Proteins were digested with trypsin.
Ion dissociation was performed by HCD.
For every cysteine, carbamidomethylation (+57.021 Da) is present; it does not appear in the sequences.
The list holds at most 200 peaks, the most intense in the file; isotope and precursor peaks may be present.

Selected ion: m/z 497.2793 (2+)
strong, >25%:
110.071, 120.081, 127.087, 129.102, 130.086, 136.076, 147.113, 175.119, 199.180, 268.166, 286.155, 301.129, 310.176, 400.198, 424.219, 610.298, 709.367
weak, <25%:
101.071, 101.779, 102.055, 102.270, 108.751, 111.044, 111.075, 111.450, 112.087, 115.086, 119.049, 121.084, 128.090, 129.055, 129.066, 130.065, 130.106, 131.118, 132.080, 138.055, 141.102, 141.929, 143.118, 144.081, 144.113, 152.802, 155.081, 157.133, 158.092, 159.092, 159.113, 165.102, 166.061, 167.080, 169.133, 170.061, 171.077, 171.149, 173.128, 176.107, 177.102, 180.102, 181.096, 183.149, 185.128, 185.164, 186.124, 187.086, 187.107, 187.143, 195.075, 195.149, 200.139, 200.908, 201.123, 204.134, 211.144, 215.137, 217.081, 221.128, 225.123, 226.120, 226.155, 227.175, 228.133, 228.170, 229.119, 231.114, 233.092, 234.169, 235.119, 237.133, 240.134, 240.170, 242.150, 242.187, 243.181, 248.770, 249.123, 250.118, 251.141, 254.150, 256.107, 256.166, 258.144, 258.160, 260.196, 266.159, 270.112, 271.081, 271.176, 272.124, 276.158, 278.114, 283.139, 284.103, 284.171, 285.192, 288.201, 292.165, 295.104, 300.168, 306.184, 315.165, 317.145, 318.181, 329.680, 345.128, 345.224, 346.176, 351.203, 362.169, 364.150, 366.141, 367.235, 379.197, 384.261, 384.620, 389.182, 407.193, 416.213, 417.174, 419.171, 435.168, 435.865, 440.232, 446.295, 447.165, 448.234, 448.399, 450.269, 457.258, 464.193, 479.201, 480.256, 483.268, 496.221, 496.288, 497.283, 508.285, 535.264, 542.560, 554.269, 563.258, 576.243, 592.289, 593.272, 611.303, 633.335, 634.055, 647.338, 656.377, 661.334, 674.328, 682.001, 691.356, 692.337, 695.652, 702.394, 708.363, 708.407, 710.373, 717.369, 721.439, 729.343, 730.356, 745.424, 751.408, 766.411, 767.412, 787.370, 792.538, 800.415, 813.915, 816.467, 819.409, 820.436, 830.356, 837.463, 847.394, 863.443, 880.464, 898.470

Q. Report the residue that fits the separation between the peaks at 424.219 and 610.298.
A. The two peaks differ by 186.079; this matches tryptophan (W), residue mass 186.079.

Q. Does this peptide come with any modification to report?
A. Yes. Present: carbamylation on the N-terminus.

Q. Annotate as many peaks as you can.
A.
- y1, 147.113
- y2, 310.176
- y3, 424.219
- y4, 610.298
- y5, 709.367
- y6, 837.463
- b2, 285.192
- b3, 384.261
- y1-17, 130.086
- y2-18, 292.165
- y3-17, 407.193
- y4-18, 592.289
- y4-17, 593.272
- y5-17, 692.337
- y6-17, 820.436
- b2-17, 268.166
- b3-17, 367.235
- a1, 129.102
- p(2+), 497.283
- internal KV, 228.170
- internal NY-28, 250.118
- internal VW-28, 258.160
- internal NY, 278.114
- internal VW, 286.155
- internal WN, 301.129
- internal VWN, 400.198
- internal WNY, 464.193
- internal VWNY, 563.258
- immonium Y, 136.076
- immonium W, 159.092
- a1 13C, 130.106
- y4 13C, 611.303
- y5 13C, 710.373

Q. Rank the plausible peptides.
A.
- (+43.01)-IKVWNYK (almost certain, 99%)